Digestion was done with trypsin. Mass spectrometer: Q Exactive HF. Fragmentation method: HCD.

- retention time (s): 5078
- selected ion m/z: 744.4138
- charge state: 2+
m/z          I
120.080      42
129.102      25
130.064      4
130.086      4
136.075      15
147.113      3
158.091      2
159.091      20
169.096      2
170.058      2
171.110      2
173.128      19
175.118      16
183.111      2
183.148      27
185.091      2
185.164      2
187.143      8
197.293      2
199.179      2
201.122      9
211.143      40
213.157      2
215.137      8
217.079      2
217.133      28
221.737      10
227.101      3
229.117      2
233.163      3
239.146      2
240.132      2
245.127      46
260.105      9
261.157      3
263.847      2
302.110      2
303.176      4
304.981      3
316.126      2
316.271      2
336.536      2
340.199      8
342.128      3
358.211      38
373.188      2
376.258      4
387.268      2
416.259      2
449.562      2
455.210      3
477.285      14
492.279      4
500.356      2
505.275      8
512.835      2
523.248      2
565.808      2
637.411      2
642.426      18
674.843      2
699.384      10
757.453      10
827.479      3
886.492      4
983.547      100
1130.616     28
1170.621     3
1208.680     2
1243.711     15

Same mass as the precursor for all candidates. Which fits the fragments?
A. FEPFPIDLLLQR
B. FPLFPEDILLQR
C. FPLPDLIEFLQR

B. Matched b and y ions per candidate: 5 for A, 14 for B and 8 for C.

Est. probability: 0.99
Fragment assignments:
120.080	immonium F
158.091	y1-NH3
175.118	y1
183.148	int. PL-CO
201.122	int. DI-CO
211.143	int. PL
217.133	a2
227.101	int. PE
229.117	int. DI
233.163	int. LF-CO
245.127	b2
261.157	int. LF
303.176	y2
340.199	b3-H2O
342.128	int. PED
358.211	b3
416.259	y3
455.210	int. PEDI
477.285	a4
492.279	y8++
505.275	b4
565.808	y9++
642.426	y5
757.453	y6
886.492	y7
983.547	y8
1130.616	y9
1243.711	y10